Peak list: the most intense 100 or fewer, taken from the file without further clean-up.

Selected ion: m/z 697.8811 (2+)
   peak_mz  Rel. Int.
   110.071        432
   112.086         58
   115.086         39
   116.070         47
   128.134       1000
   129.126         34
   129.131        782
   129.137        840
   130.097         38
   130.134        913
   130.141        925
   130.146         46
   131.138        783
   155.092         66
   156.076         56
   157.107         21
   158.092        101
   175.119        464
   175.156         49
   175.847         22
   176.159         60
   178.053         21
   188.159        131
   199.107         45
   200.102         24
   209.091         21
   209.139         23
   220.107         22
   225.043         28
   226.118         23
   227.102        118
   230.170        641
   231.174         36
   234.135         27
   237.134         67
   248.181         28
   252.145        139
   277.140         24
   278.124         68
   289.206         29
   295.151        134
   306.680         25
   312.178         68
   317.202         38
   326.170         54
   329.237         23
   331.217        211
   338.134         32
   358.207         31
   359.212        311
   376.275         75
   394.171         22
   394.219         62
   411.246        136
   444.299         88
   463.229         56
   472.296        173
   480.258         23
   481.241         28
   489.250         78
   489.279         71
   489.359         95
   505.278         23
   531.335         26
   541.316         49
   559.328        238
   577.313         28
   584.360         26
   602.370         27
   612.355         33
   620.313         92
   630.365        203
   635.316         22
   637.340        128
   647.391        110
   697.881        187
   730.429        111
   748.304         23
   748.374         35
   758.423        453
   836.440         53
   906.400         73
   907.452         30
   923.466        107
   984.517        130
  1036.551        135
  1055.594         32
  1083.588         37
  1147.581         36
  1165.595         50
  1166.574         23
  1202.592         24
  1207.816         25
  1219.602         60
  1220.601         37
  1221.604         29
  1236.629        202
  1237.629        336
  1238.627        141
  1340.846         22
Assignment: [+229.1629]-ELSAQPEVHR
Assignment confidence: 99%
Runners-up: none
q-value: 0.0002
From protein: Phosphatidylinositol-3-phosphatase SAC1 (SACM1L, Q9NTJ5)
Residues: 175-184
Organism: Homo sapiens
Stretches of unproven order: P6-E7
Fragment annotation: 110.071 = imm. H; 112.086 = imm. R-NH3; 128.134 = tag reporter; 129.126 = tag reporter; 129.131 = tag reporter; 129.137 = tag reporter; 130.134 = tag reporter; 130.141 = tag reporter; 130.146 = tag reporter; 131.138 = tag reporter; 157.107 = y(1)-H2O; 158.092 = y(1)-NH3; 175.119 = y(1); 199.107 = internal-PE-CO; 200.102 = internal-AQ; 209.091 = internal-PE-H2O; 209.139 = internal-VH-CO; 226.118 = internal-QP; 227.102 = internal-PE; 230.170 = whole tag; 231.174 = whole tag iso1; 237.134 = internal-VH; 295.151 = y(2)-NH3; 312.178 = y(2); 326.170 = internal-PEV; 331.217 = a(1); 359.212 = b(1); 394.219 = y(3)-NH3; 411.246 = y(3); 444.299 = a(2); 463.229 = internal-PEVH; 472.296 = b(2); 531.335 = a(3); 541.316 = b(3)-H2O; 559.328 = b(3); 602.370 = a(4); 612.355 = b(4)-H2O; 620.313 = y(5)-NH3; 630.365 = b(4); 637.340 = y(5); 697.881 = p++; 730.429 = a(5); 748.374 = y(6)-NH3; 758.423 = b(5); 836.440 = y(7); 923.466 = y(8); 984.517 = b(7); 1036.551 = y(9); 1055.594 = a(8); 1083.588 = b(8)

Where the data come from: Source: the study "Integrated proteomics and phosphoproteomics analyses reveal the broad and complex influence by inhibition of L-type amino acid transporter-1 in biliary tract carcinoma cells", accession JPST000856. Origin (species): Homo sapiens. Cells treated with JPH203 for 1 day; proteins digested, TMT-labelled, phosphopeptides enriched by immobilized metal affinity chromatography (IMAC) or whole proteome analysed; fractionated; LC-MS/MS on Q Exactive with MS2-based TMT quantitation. The sample: strain: KKU-213; material: biliary tract cancer cells; extract: whole proteome. Peptides were produced with trypsin as the protease. Spectrometer: Q Exactive.